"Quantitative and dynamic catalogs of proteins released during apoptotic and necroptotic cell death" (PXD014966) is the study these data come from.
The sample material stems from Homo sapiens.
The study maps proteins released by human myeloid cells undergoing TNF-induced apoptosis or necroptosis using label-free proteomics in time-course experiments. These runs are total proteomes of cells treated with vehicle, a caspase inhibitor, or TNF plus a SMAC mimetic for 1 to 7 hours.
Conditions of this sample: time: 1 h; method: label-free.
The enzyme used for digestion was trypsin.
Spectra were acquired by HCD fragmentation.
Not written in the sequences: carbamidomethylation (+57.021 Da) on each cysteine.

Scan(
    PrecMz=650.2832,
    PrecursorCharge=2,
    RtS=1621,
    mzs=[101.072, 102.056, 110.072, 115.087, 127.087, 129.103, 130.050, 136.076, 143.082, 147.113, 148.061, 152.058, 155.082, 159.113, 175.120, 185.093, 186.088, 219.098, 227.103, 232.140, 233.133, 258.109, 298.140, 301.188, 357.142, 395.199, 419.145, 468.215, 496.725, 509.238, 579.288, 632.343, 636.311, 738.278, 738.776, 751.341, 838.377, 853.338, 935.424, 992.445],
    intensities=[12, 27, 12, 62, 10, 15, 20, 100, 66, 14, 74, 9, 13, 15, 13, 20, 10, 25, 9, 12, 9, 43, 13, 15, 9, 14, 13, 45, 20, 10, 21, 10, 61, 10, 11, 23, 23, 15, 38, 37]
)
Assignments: y1 +R 175.120 | y2 +G 232.140 | y3 +Y 395.199 | y5 +PS 579.288 | y6 +G 636.311 | y7 +D 751.341 | y8 +S 838.377 | y9 +P 935.424 | y9(2+) 468.215 | y10 +G 992.445 | y10(2+) 496.725 | int(GP-CO) 127.087 | int(GP) 155.082 | int(PS) 185.093 | int(GPSD) 357.142 | immonium Y 136.076
Putative peptide: SGYGPSDGPSYGR
Probability correct: 99%
PTMs: none; Theoretical neutral mass: 1298.5527 Da; Precursor error: -0.7 ppm; Bonds covered: 9 of 12; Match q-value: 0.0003; Protein: BAG family molecular chaperone regulator 4 (BAG4, O95429); Residues: 7-19; Species: Homo sapiens